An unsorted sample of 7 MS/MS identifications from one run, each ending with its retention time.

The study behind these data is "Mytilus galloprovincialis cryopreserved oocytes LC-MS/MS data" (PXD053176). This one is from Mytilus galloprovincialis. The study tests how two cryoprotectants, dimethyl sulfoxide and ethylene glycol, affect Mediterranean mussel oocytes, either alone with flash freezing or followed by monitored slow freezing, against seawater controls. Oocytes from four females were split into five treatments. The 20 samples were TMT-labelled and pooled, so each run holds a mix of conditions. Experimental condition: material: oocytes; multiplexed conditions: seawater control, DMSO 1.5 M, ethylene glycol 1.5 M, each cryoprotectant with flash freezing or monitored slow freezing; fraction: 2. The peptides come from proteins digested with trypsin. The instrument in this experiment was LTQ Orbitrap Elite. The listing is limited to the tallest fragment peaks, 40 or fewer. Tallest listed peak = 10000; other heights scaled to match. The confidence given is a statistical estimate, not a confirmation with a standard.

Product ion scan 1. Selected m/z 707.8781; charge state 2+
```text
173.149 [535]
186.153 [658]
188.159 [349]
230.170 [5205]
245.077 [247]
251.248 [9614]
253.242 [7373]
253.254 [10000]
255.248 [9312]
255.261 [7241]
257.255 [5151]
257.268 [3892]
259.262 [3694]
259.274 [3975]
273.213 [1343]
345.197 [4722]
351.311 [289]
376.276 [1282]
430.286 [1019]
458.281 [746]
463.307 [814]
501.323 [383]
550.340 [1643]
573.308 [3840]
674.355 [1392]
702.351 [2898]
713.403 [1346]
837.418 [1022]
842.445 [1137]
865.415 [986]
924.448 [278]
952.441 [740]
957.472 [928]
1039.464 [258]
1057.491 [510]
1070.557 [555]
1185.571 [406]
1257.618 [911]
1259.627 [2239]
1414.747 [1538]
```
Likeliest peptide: (+229.16)-DIDEYSSK(+229.16), 99%
Peak annotations: 376.276 y1 | 463.307 y2 | 550.340 y3 | 713.403 y4 | 842.445 y5 | 957.472 y6 | 1070.557 y7 | 345.197 b1 | 458.281 b2 | 573.308 b3 | 702.351 b4 | 865.415 b5 | 952.441 b6 | 430.286 a2 | 674.355 a4 | 837.418 a5 | 924.448 a6 | 1414.747 precursor | 230.170 whole tag
Retention time: 86.5 min

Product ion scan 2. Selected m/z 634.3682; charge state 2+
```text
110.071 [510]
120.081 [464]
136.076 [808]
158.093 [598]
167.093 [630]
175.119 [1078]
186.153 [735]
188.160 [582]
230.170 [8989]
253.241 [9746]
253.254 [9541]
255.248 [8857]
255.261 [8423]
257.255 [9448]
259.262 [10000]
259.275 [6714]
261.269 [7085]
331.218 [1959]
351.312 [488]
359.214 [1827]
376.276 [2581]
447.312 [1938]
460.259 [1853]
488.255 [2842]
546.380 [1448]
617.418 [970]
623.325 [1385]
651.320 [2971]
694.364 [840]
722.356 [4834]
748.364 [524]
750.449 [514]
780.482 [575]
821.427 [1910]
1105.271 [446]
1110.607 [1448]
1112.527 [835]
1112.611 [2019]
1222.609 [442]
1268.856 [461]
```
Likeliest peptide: (+229.16)-EEYAVAK(+229.16), 99%
Peak annotations: 376.276 y1 | 447.312 y2 | 546.380 y3 | 617.418 y4 | 780.482 y5 | 359.214 b1 | 488.255 b2 | 651.320 b3 | 722.356 b4 | 821.427 b5 | 331.218 a1 | 460.259 a2 | 623.325 a3 | 694.364 a4 | 136.076 immonium Y | 230.170 whole tag
Retention time: 79.8 min

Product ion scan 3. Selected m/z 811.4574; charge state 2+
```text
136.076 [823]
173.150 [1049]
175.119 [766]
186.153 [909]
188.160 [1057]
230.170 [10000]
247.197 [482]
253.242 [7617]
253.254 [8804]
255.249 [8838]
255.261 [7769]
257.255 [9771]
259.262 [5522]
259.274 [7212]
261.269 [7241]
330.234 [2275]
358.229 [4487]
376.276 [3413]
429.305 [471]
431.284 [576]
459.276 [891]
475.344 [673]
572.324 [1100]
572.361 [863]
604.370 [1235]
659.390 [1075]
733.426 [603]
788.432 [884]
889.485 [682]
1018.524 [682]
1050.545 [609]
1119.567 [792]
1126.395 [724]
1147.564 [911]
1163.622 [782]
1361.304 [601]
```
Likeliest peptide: (+229.16)-QTLSETEEVK(+229.16), 99%
Peak annotations: 376.276 y1 | 475.344 y2 | 733.426 y4 | 1050.545 y7 | 1163.622 y8 | 358.229 b1 | 459.276 b2 | 572.361 b3 | 659.390 b4 | 788.432 b5 | 889.485 b6 | 1018.524 b7 | 1147.564 b8 | 330.234 a1 | 431.284 a2 | 1119.567 a8 | 230.170 whole tag
Retention time: 84.0 min

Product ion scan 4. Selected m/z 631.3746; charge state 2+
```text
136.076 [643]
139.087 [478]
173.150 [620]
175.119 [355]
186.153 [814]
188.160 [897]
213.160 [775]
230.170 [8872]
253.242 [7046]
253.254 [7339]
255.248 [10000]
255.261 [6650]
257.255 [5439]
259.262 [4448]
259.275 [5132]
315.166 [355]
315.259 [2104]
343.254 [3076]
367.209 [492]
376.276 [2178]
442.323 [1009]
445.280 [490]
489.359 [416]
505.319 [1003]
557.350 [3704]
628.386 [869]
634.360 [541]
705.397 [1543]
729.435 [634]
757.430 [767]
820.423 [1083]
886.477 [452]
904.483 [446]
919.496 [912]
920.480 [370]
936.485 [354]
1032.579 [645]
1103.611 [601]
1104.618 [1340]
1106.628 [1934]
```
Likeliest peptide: (+229.16)-LVDAEEK(+229.16), 99%
Peak annotations: 376.276 y1 | 505.319 y2 | 634.360 y3 | 705.397 y4 | 820.423 y5 | 919.496 y6 | 343.254 b1 | 442.323 b2 | 557.350 b3 | 628.386 b4 | 757.430 b5 | 886.477 b6 | 315.259 a1 | 729.435 a5 | 230.170 whole tag
Retention time: 87.6 min

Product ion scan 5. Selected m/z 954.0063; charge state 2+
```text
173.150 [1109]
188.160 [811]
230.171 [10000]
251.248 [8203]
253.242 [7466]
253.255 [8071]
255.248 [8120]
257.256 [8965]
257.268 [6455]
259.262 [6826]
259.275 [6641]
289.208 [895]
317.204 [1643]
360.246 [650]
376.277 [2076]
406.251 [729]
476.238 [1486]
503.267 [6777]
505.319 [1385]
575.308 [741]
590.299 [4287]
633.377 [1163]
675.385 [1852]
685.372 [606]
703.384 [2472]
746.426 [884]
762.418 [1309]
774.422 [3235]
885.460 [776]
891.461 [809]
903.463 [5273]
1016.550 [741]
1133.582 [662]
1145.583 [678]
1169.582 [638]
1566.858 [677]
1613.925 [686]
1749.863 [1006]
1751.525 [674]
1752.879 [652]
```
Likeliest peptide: (+229.16)-SADSLAEIEEQEK(+229.16), 99%
Peak annotations: 376.277 y1 | 505.319 y2 | 633.377 y3 | 762.418 y4 | 891.461 y5 | 1133.582 y7 | 317.204 b1 | 503.267 b3 | 590.299 b4 | 703.384 b5 | 774.422 b6 | 903.463 b7 | 1016.550 b8 | 1145.583 b9 | 685.372 b5-H2O | 885.460 b7-H2O | 289.208 a1 | 360.246 a2 | 675.385 a5 | 746.426 a6 | 230.171 whole tag
Retention time: 117.3 min

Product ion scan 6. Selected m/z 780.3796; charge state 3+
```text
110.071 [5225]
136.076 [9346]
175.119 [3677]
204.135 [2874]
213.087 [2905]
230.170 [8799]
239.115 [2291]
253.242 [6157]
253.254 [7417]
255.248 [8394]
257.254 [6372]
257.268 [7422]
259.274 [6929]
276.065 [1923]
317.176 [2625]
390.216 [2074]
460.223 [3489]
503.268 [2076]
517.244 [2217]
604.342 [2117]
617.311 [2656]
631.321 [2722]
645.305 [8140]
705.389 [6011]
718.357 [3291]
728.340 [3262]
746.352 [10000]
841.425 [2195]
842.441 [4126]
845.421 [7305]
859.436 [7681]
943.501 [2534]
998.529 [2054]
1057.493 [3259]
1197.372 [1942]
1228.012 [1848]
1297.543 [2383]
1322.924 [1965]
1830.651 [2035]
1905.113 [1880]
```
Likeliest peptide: (+229.16)-DDGQTLYC(+57.02)DVTHTQTLSR, 99%
Peak annotations: 175.119 y1 | 604.342 y5 | 705.389 y6 | 842.441 y7 | 943.501 y8 | 460.223 b2 | 517.244 b3 | 645.305 b4 | 746.352 b5 | 859.436 b6 | 728.340 b5-H2O | 841.425 b6-H2O | 617.311 a4 | 718.357 a5 | 239.115 internal TH | 276.065 internal C(+57.02)D | 110.071 immonium H | 136.076 immonium Y | 230.170 whole tag
Retention time: 107.2 min

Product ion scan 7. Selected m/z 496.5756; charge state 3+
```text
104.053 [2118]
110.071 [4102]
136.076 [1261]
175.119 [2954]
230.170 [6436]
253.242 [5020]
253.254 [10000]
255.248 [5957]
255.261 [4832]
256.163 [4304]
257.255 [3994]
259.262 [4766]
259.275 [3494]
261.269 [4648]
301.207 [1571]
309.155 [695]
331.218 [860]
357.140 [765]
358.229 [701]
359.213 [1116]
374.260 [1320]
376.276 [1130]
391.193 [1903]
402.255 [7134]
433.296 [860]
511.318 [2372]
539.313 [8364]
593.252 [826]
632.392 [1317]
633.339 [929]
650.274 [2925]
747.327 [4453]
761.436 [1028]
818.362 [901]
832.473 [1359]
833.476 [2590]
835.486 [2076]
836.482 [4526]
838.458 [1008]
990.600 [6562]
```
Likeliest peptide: (+229.16)-ATHMAPGSDTDR, 99%
Peak annotations: 175.119 y1 | 391.193 y3 | 593.252 y5 | 650.274 y6 | 747.327 y7 | 818.362 y8 | 301.207 b1 | 402.255 b2 | 539.313 b3 | 374.260 a2 | 511.318 a3 | 357.140 internal PGSD | 104.053 immonium M | 110.071 immonium H | 230.170 whole tag
Retention time: 42.0 min